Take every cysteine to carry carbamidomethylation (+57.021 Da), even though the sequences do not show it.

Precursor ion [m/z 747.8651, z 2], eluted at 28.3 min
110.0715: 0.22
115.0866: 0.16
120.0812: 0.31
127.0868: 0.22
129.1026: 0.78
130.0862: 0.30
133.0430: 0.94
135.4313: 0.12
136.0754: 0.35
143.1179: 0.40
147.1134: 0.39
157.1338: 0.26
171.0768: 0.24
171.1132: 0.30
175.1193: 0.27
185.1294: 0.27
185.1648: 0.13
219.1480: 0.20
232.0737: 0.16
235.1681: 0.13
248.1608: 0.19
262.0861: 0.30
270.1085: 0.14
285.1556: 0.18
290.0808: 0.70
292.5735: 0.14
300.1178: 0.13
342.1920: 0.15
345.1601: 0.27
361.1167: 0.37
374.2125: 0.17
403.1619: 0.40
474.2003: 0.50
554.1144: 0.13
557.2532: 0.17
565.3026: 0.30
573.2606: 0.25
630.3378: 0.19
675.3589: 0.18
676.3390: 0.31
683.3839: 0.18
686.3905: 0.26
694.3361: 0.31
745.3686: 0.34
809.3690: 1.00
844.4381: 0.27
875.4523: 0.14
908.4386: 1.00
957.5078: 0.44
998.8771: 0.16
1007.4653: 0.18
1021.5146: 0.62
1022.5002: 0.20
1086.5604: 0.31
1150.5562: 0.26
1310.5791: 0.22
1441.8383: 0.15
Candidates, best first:
1) IACELVDEGM(+15.99)ITK	99%
Share of listed intensity explained: 55%
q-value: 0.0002
Protein: Pyruvate, phosphate dikinase (ppdK, B0MAG9)
Measured neutral mass: 1493.716 Da
Identified fragments: 129.1026 is y1-H2O, 130.0862 is y1-NH3, 133.0430 is imm. C(cam), 147.1134 is y1, 157.1338 is a2, 185.1294 is b2, 248.1608 is y2, 345.1601 is b3, 361.1167 is int ACE, 403.1619 is int CEL, 474.2003 is b4, 565.3026 is y5, 676.3390 is y6-H2O, 694.3361 is y6, 745.3686 is y7-CH4SO, 809.3690 is y7, 844.4381 is y8-CH4SO, 908.4386 is y8, 1021.5146 is y9, 1086.5604 is y10-CH4SO, 1150.5562 is y10, 1310.5791 is y11

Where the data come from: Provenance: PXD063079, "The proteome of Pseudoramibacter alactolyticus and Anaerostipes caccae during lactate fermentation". Species listed for the study: Anaerostipes caccae and Pseudoramibacter alactolyticus. Sample conditions: material: cells; time: mid-exponential phase. The proteins were cleaved with trypsin. Acquired on Q Exactive with HCD.